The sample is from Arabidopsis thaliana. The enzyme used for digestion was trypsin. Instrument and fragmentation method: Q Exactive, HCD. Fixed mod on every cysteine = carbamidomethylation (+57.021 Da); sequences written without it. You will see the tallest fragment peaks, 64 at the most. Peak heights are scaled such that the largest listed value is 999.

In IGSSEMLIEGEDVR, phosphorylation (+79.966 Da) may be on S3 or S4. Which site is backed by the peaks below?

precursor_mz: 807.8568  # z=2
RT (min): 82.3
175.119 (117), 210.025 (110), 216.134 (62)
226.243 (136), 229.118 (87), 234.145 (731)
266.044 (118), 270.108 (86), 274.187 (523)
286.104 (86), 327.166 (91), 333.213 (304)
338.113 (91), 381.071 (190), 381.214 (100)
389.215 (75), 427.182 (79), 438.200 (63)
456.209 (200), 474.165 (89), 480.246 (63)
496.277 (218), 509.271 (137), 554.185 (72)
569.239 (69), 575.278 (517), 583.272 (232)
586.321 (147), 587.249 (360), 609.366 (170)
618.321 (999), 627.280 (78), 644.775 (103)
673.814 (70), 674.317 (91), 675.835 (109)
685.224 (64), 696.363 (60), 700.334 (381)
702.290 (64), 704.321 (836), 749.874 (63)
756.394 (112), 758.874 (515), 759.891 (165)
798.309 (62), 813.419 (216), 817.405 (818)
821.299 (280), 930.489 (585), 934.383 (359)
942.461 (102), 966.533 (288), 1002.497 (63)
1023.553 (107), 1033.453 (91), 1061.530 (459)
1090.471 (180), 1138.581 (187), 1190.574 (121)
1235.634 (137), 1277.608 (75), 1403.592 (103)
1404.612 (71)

Modified at S3: IGS[Phospho]SEMLIEGEDVR. Modification at S3 explains b(3) at 338.113 and y(11) at 1277.608; modification at S4 does not.

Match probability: 95%
Annotated peaks: 175.119 -> y(1), 274.187 -> y(2), 327.166 -> b(4)-H3PO4, 338.113 -> b(3), 389.215 -> y(3), 456.209 -> b(5)-H3PO4, 554.185 -> b(5), 575.278 -> y(5), 587.249 -> b(6)-H3PO4, 673.814 -> y(12)-H3PO4^2+, 674.317 -> y(12)-H3PO4^2+ iso1, 685.224 -> b(6), 700.334 -> b(7)-H3PO4, 704.321 -> y(6), 758.874 -> prec-H3PO4^2+, 798.309 -> b(7), 813.419 -> b(8)-H3PO4, 817.405 -> y(7), 930.489 -> y(8), 942.461 -> b(9)-H3PO4, 1061.530 -> y(9), 1190.574 -> y(10), 1277.608 -> y(11)